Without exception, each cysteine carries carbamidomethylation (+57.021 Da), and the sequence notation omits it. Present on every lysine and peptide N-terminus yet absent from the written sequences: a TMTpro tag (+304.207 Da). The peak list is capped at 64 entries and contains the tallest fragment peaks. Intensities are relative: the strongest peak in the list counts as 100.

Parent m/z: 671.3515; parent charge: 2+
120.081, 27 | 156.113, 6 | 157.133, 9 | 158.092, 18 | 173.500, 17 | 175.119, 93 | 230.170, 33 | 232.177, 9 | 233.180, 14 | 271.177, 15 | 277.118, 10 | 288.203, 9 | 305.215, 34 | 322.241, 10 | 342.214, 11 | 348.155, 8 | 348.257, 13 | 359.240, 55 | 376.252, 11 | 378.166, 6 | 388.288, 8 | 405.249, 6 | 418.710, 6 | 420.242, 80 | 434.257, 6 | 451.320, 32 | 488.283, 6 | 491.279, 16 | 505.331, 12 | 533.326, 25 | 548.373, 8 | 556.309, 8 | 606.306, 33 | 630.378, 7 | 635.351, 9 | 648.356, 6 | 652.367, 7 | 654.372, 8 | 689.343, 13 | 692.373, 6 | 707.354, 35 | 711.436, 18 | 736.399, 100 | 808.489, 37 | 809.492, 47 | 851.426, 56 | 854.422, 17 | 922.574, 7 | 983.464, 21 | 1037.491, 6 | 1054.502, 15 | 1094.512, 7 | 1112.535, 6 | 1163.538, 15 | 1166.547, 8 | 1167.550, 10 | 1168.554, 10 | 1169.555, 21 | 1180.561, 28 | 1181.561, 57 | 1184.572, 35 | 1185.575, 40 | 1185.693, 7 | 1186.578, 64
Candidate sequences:
1) ADDTFEALR, 99%
Mods: only the fixed ones | Molecular formula: C52[13C]7H93N13[15N]2O20 | Theoretical neutral mass: 1340.6897 Da | Precursor error: -0.9 ppm | Intensity explained: 46% | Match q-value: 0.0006 | Neutral mass: 1340.688 Da | Residues whose order the peaks leave open: none
Interpreted peaks: y1 at 175.119, y2 at 288.203, y3 at 359.240, y4 at 488.283, y5 at 635.351, y6 at 736.399, y7 at 851.426, b1 at 376.252, b2 at 491.279, b3 at 606.306, b4 at 707.354, b5 at 854.422, b6 at 983.464, b7 at 1054.502, y1-NH3 at 158.092, y2-NH3 at 271.177, y3-NH3 at 342.214, b4-H2O at 689.343, a1 at 348.257, internal FE at 277.118, internal FEA at 348.155, internal TFE at 378.166, F immonium at 120.081, whole tag at 305.215

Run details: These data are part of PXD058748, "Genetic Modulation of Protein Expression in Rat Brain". The sample was taken from Rattus norvegicus. The sample: material: whole brain. Proteins were proteolysed with trypsin. The fragmentation method was HCD, and the measurements were made on Orbitrap Fusion.